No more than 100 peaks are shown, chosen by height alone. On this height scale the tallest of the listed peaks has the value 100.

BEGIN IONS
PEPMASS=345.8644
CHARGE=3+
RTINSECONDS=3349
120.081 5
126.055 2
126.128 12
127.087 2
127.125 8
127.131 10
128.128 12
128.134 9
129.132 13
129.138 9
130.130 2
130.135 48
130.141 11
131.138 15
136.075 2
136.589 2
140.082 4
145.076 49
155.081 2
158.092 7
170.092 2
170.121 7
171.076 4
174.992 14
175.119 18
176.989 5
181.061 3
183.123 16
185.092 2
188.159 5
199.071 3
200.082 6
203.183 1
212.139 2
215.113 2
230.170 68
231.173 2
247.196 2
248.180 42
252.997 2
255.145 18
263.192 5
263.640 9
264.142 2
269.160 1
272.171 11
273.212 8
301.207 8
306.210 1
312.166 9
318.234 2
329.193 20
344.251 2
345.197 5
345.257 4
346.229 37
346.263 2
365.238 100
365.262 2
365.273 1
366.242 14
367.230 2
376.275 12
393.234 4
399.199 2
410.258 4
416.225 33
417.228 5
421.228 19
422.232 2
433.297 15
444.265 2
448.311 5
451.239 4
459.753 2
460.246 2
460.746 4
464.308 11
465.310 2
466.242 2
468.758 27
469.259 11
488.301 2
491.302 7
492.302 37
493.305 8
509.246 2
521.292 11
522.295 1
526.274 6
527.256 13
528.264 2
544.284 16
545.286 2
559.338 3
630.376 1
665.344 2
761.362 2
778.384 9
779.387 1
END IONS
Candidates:
- (tmt)-VYQSGPR | good
Monoisotopic mass: 1034.5712 Da
Error: +0.2 ppm
Cleavages seen: 5 of 6
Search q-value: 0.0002
Protein match: IgGFc-binding protein (FCGBP, Q9Y6R7)
Location: 570-576
Organism: Homo sapiens
Observed mass: 1034.571 Da
Order not shown by the fragments: V1-Y2
Peak assignments: reporter at 126.128; reporter at 127.125; reporter at 127.131; reporter at 128.128; reporter at 128.134; reporter at 129.132; reporter at 129.138; reporter at 130.130; reporter at 130.135; reporter at 130.141; reporter at 131.138; immonium Y at 136.075; y2++ at 136.589; y1-NH3 at 158.092; y1 at 175.119; cleaved tag at 230.170; cleaved tag iso1 at 231.173; y2-NH3 at 255.145; y5-H2O++ at 263.640; y5-H2O++ iso1 at 264.142; y2 at 272.171; y3-NH3 at 312.166; y3 at 329.193; y4-NH3 at 399.199; y4 at 416.225; y4 iso1 at 417.228; a2 at 464.308; a2 iso1 at 465.310; b2 at 492.302; b2 iso1 at 493.305; y5-H2O at 526.274; y5-NH3 at 527.256; y5-NH3 iso1 at 528.264; y5 at 544.284; y5 iso1 at 545.286

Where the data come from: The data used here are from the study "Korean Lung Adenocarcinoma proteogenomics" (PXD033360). The sample material stems from Homo sapiens. Sample conditions: material: lung tissue; clinical group: never-smoker lung adenocarcinoma without EGFR or ALK alteration; extract: tryptic peptides, high-pH reversed-phase fraction, global proteome; fraction: 4. Enzyme used for proteolysis: trypsin. Tandem mass spectra were obtained on Q Exactive by means of HCD fragmentation.